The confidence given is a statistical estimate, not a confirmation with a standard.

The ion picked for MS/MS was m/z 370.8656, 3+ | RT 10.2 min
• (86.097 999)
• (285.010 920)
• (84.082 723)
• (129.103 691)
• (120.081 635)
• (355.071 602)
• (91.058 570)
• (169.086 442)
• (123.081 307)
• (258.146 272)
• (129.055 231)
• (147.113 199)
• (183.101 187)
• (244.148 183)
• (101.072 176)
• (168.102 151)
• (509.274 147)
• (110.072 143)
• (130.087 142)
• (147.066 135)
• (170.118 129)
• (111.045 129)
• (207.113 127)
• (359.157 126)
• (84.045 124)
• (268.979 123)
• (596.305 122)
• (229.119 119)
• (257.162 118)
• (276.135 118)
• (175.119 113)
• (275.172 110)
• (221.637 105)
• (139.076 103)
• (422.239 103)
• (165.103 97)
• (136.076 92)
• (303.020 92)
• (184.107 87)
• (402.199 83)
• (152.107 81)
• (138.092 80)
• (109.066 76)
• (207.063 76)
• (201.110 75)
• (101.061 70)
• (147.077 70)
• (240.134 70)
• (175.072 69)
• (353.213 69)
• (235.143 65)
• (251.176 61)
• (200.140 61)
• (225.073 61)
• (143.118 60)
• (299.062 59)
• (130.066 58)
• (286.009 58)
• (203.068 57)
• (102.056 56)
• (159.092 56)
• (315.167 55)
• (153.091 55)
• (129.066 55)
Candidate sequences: {"AKDSLSSFQK": 0.99}
Mods: none | Molecular formula: C48H79N13O17 | Calculated mass: 1109.5717 Da | Matched intensity: 42% | Bonds covered: 8 of 9 | From protein: Putative Outer membrane chaperone Skp (Modular protein) (NITMOv2_3539, A0A0K2GG71) | Location: 109-118 | Order taken from the database: A1-K2
Annotated peaks:
• (86.097 999) [immonium L/I]
• (285.010 920) [?]
• (84.082 723) [immonium K-NH3]
• (129.103 691) [y1-H2O]
• (120.081 635) [immonium F]
• (355.071 602) [?]
• (91.058 570) [?]
• (169.086 442) [?]
• (123.081 307) [?]
• (258.146 272) [b5^2]
• (129.055 231) [?]
• (147.113 199) [y1]
• (183.101 187) [?]
• (244.148 183) [?]
• (101.072 176) [immonium Q]
• (168.102 151) [?]
• (509.274 147) [y4]
• (110.072 143) [?]
• (130.087 142) [y1-NH3]
• (147.066 135) [?]
• (170.118 129) [?]
• (111.045 129) [?]
• (207.113 127) [?]
• (359.157 126) [?]
• (84.045 124) [immonium Q-NH3]
• (268.979 123) [?]
• (596.305 122) [y5]
• (229.119 119) [?]
• (257.162 118) [y2-H2O]
• (276.135 118) [?]
• (175.119 113) [?]
• (275.172 110) [y2]
• (221.637 105) [?]
• (139.076 103) [?]
• (422.239 103) [y3]
• (165.103 97) [?]
• (136.076 92) [?]
• (303.020 92) [?]
• (184.107 87) [?]
• (402.199 83) [b4]
• (152.107 81) [?]
• (138.092 80) [y2^2]
• (109.066 76) [?]
• (207.063 76) [?]
• (201.110 75) [?]
• (101.061 70) [?]
• (147.077 70) [?]
• (240.134 70) [?]
• (175.072 69) [?]
• (353.213 69) [?]
• (235.143 65) [?]
• (251.176 61) [?]
• (200.140 61) [b2]
• (225.073 61) [?]
• (143.118 60) [?]
• (299.062 59) [?]
• (130.066 58) [?]
• (286.009 58) [?]
• (203.068 57) [?]
• (102.056 56) [?]
• (159.092 56) [?]
• (315.167 55) [b3]
• (153.091 55) [?]
• (129.066 55) [?]

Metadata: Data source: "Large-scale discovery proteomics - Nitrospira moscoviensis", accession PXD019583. Sample from Nitrospira moscoviensis. The sample: strain: M-1; genome: NZ_CP011801.1; material: cells; medium: NOB mineral salts medium with nitrite; setting: membrane bioreactor, steady state; extract: membrane protein fraction (DDM solubilised). The digest was prepared with trypsin. Spectrometer: Q Exactive.